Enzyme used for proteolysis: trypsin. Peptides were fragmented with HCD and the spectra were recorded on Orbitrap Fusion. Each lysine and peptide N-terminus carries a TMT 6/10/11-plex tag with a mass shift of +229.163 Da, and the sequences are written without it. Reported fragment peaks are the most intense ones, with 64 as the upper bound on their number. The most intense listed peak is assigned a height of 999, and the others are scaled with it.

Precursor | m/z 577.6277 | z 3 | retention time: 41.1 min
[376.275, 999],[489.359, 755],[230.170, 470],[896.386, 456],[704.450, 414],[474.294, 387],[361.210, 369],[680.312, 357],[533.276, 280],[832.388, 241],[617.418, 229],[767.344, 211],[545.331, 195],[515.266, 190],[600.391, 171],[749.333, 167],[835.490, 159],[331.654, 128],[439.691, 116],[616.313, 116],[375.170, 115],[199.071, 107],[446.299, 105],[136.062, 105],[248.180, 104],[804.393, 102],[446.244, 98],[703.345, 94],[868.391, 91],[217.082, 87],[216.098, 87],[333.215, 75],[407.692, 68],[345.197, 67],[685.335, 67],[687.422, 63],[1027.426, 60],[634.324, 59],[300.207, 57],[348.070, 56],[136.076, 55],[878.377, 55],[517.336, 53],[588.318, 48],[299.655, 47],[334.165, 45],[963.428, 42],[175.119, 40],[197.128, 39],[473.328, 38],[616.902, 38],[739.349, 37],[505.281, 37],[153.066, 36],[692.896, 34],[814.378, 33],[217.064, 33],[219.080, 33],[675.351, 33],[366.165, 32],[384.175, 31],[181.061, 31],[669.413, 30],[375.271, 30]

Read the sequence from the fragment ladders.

With m/z 577.6277 and charge 3+, the precursor has a neutral mass of 1729.861 Da.

y ladder, read from the C-terminal end, beginning with water plus a proton (19.018):
y1 376.275: +357.257 = K(+229.16)
y2 489.359: +113.084 = L/I
y3 617.418: +128.059 = Q
y4 704.450: +87.032 = S
y5 835.490: +131.040 = M
Last y -> MH+ (whole peptide): 895.38 = a gap, not read here

The b ladder begins at 1.007 (a proton) and is read from the N-terminus:
b1 345.197: +344.190 = D with the terminal +229.16
b2 446.244: +101.047 = T
b3 533.276: +87.032 = S
b4 680.312: +147.036 = M(+15.99)
b5 767.344: +87.032 = S
b6 896.386: +129.042 = E
b7 1027.426: +131.040 = M

Spectrum assigned to DTSM(+15.99)SEMSQLK (calc. 1729.863 Da). Note that the steps do not separate L from I.

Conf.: confident, 99%
Fragment assignments:
y1	376.28
y2	489.36
y3	617.42
y4	704.45
y5	835.49
b1	345.20
b2	446.24
b3	533.28
b4	680.31
b5	767.34
b6	896.39
b7	1027.43
y3-NH3	600.39
y4-NH3	687.42
y10-NH3++	685.34
b3-H2O	515.27
b4-CH4SO	616.31
b5-CH4SO	703.35
b5-H2O	749.33
b6-CH4SO	832.39
b6-H2O	878.38
b7-CH4SO	963.43
a3	505.28
a5	739.35
a6	868.39
int(SE-H2O)	199.07
int(SQ)	216.10
int(SE)	217.08
int(MS)	219.08
tag ion	230.17